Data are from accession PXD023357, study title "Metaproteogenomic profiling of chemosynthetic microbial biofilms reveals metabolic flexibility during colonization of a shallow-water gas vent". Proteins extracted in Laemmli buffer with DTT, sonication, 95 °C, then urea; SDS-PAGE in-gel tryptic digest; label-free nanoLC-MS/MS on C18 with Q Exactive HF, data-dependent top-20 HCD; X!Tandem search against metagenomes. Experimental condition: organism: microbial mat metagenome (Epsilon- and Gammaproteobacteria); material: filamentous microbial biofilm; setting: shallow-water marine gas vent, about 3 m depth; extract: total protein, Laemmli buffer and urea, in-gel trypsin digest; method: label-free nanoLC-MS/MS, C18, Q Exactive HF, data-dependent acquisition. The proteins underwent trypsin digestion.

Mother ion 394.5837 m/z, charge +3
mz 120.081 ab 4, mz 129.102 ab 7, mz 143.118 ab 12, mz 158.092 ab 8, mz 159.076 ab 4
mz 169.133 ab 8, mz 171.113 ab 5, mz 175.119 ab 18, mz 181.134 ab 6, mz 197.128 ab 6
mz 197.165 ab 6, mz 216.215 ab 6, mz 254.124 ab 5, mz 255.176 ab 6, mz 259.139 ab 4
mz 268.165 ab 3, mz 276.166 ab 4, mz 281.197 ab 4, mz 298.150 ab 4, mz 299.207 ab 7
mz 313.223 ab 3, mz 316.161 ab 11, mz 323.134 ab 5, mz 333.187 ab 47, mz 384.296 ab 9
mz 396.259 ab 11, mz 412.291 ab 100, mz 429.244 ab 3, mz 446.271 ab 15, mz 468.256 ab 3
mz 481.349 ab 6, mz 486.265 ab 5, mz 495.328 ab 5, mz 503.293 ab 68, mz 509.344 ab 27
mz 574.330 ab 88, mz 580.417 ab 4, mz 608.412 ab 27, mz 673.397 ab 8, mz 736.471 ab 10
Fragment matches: 143.12 internal-AV-CO; 158.09 y1-NH3; 159.08 internal-GT; 169.13 internal-PV-CO; 171.11 internal-AV; 175.12 y1; 197.13 internal-PV; 255.18 b5 2+; 259.14 y2-NH3; 268.17 internal-PVA; 276.17 y2; 281.20 b3-H2O; 299.21 b3; 316.16 y3-NH3; 333.19 y3; 384.30 a4; 412.29 b4; 429.24 y4-NH3; 446.27 y4; 481.35 a5; 486.27 y5-NH3; 503.29 y5; 509.34 b5; 574.33 y6; 580.42 a6; 608.41 b6; 673.40 y7; 736.47 b8
Matches:
  KAVIPVAGLGTR - high, 99%
Modified residues: none
Error: +0.1 ppm
Stretches of unproven order: K1-V3